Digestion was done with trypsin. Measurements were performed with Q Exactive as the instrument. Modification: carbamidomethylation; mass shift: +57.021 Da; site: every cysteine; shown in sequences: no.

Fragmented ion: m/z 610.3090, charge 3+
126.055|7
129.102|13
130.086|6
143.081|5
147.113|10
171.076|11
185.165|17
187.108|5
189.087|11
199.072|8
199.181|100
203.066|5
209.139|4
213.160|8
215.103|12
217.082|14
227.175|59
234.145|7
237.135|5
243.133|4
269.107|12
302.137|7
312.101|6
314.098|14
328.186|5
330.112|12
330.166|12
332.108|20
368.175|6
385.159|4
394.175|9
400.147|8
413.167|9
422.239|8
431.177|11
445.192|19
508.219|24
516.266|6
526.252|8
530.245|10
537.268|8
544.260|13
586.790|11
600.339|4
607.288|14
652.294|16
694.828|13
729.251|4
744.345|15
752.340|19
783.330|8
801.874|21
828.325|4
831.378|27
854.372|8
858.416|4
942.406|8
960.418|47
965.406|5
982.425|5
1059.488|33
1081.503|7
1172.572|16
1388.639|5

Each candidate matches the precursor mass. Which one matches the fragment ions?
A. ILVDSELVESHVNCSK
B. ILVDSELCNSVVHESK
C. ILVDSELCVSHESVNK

Option A: ILVDSELVESHVNCSK.

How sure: confident
Interpreted peaks:
y1-H2O: 129.102
y1-NH3: 130.086
y1: 147.113
int(LV-CO): 185.165
int(VD-CO): 187.108
int(SE-CO): 189.087
int(SE-H2O): 199.072
a2: 199.181
int(DS): 203.066
int(HV-CO): 209.139
int(LV): 213.160
int(VD): 215.103
int(SE): 217.082
b2: 227.175
y2: 234.145
int(HV): 237.135
int(EL): 243.133
int(DSE-H2O): 314.098
int(LVD): 328.186
int(SEL): 330.166
int(DSE): 332.108
y3: 394.175
int(VDSE): 431.177
int(DSEL): 445.192
y4: 508.219
y9++: 530.245
y10++: 586.790
y5: 607.288
y12++: 694.828
y6: 744.345
y13++: 752.340
y14++: 801.874
y7: 831.378
y15++: 858.416
y8-H2O: 942.406
y8: 960.418
y9: 1059.488
y10: 1172.572
y12: 1388.639